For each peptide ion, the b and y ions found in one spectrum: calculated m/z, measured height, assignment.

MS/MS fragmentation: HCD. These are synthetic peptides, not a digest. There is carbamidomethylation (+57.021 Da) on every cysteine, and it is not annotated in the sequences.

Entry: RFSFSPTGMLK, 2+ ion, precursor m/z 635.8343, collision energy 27
147.113 (69) (y1+)
260.197 (58) (y2+)
304.177 (2) (b2+)
391.237 (8) (y3+)
412.208 (2) (b7++)
440.719 (12) (b8++)
448.259 (13) (y4+)
506.239 (11) (b9++)
538.277 (5) (b4+)
549.307 (3) (y5+)
562.781 (8) (b10++)
625.309 (24) (b5+)
646.359 (18) (y6+)
733.391 (5) (y7+)
823.410 (10) (b7+)
880.431 (59) (b8+)
967.492 (3) (y9+)
1011.472 (100) (b9+)
1114.560 (9) (y10+)
1124.556 (64) (b10+)

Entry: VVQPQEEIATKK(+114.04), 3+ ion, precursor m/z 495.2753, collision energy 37
199.144 (55) (b2+)
261.156 (62) (y1+)
327.203 (42) (b3+)
389.251 (66) (y2+)
490.298 (63) (y3+)
552.314 (9) (b5+)
561.336 (100) (y4+)
674.420 (26) (y5+)
681.357 (10) (b6+)
803.462 (19) (y6+)
932.505 (22) (y7+)

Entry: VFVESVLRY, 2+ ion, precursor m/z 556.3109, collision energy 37
182.081 (2) (y1+)
247.144 (100) (b2+)
338.182 (10) (y2+)
346.213 (6) (b3+)
451.266 (13) (y3+)
550.335 (11) (y4+)
637.367 (64) (y5+)
766.409 (78) (y6+)
865.478 (91) (y7+)
1012.546 (19) (y8+)

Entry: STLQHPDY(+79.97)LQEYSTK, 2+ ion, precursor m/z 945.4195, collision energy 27
189.087 (2) (b2+)
248.160 (12) (y2+)
302.171 (4) (b3+)
335.193 (25) (y3+)
430.230 (12) (b4+)
498.256 (24) (y4+)
567.289 (77) (b5+)
627.298 (11) (y5+)
632.274 (4) (b10++)
662.279 (6) (y10++)
664.341 (1) (b6+)
696.795 (10) (b11++)
730.808 (66) (y11++)
755.357 (7) (y6+)
778.327 (2) (b12++)
779.368 (8) (b7+)
794.838 (5) (y12++)
821.843 (2) (b13++)
851.380 (23) (y13++)
868.441 (4) (y7+)
901.904 (4) (y14++)
1022.398 (5) (b8+)
1111.471 (9) (y8+)
1135.482 (7) (b9+)
1226.498 (7) (y9+)
1263.541 (8) (b10+)
1323.550 (100) (y10+)
1392.583 (15) (b11+)
1460.609 (15) (y11+)
1555.646 (8) (b12+)

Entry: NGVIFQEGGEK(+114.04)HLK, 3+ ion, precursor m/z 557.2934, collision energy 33
147.113 (24) (y1+)
172.072 (79) (b2+)
260.197 (16) (y2+)
271.140 (89) (b3+)
384.224 (4) (b4+)
397.256 (21) (y3+)
413.233 (3) (y6++)
441.743 (14) (y7++)
506.265 (12) (y8++)
570.294 (24) (y9++)
639.394 (20) (y4+)
643.828 (100) (y10++)
700.370 (54) (y11++)
749.904 (4) (y12++)
768.436 (9) (y5+)
778.415 (12) (y13++)
825.458 (19) (y6+)
882.479 (90) (y7+)
1011.522 (92) (y8+)
1139.580 (25) (y9+)
1286.649 (15) (y10+)
1410.676 (3) (b12+)

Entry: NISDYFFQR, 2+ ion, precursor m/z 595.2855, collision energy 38
175.119 (77) (y1+)
228.134 (16) (b2+)
303.178 (13) (y2+)
450.246 (15) (y3+)
597.314 (23) (y4+)
760.378 (82) (y5+)
875.405 (31) (y6+)
962.437 (100) (y7+)

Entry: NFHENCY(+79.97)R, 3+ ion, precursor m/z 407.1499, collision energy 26
175.119 (68) (y1+)
289.593 (29) (y3++)
399.178 (2) (b3+)
418.149 (100) (y2+)
479.665 (57) (y6++)
528.220 (5) (b4+)
553.200 (57) (y7++)
578.179 (34) (y3+)
642.263 (3) (b5+)
692.222 (16) (y4+)
821.265 (20) (y5+)

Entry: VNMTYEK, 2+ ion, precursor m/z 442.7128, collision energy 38
147.113 (86) (y1+)
214.119 (60) (b2+)
276.155 (82) (y2+)
345.159 (1) (b3+)
439.219 (100) (y3+)
540.266 (81) (y4+)
671.307 (44) (y5+)
785.350 (47) (y6+)

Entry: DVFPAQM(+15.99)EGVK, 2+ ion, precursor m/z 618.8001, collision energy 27
147.113 (5) (y1+)
215.103 (37) (b2+)
303.203 (1) (y3+)
362.171 (8) (b3+)
438.218 (100) (y8++)
511.752 (69) (y9++)
579.281 (2) (y5+)
707.339 (3) (y6+)
778.376 (7) (y7+)
875.429 (55) (y8+)
1022.498 (7) (y9+)

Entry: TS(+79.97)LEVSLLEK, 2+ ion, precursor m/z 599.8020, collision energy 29
147.113 (19) (y1+)
269.053 (9) (b2+)
276.155 (14) (y2+)
389.239 (13) (y3+)
465.779 (2) (y8++)
502.324 (9) (y4+)
511.180 (5) (b4+)
589.356 (62) (y5+)
688.424 (82) (y6+)
817.467 (100) (y7+)
930.551 (20) (y8+)

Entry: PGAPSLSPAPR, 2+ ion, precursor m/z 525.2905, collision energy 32
155.081 (43) (b2+)
175.119 (3) (y1+)
226.119 (49) (b3+)
272.172 (2) (y2+)
323.171 (4) (b4+)
410.203 (1) (b5+)
412.735 (36) (y8++)
440.262 (21) (y4+)
448.253 (5) (y9++)
523.287 (2) (b6+)
527.294 (26) (y5+)
640.378 (14) (y6+)
727.410 (24) (y7+)
824.462 (100) (y8+)
895.500 (10) (y9+)
952.521 (33) (y10+)

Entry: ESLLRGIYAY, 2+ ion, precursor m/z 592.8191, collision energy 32
182.081 (100) (y1+)
253.118 (30) (y2+)
330.166 (8) (b3+)
656.373 (7) (b6+)
769.457 (39) (b7+)
855.472 (15) (y7+)
932.520 (42) (b8+)
1003.557 (39) (b9+)

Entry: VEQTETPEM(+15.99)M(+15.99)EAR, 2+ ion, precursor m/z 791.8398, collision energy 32
175.119 (14) (y1+)
229.118 (34) (b2+)
246.156 (11) (y2+)
357.177 (26) (b3+)
375.199 (5) (y3+)
448.186 (34) (y7++)
458.225 (16) (b4+)
498.710 (10) (y8++)
522.234 (8) (y4+)
587.267 (3) (b5+)
669.269 (17) (y5+)
688.315 (5) (b6+)
798.312 (5) (y6+)
895.365 (100) (y7+)
914.410 (2) (b8+)
996.412 (47) (y8+)
1061.446 (27) (b9+)
1125.455 (20) (y9+)
1226.503 (23) (y10+)
1354.561 (2) (y11+)

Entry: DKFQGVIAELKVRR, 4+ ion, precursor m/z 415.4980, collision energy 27
175.119 (4) (y1+)
244.129 (2) (b2+)
288.642 (2) (b5++)
291.187 (2) (y7+++)
328.882 (8) (y8+++)
336.237 (7) (y5++)
391.198 (1) (b3+)
400.759 (13) (y6++)
436.277 (76) (y7++)
492.819 (100) (y8++)
519.256 (1) (b4+)
542.353 (5) (y9++)
570.864 (9) (y10++)
576.278 (15) (b5+)
675.346 (8) (b6+)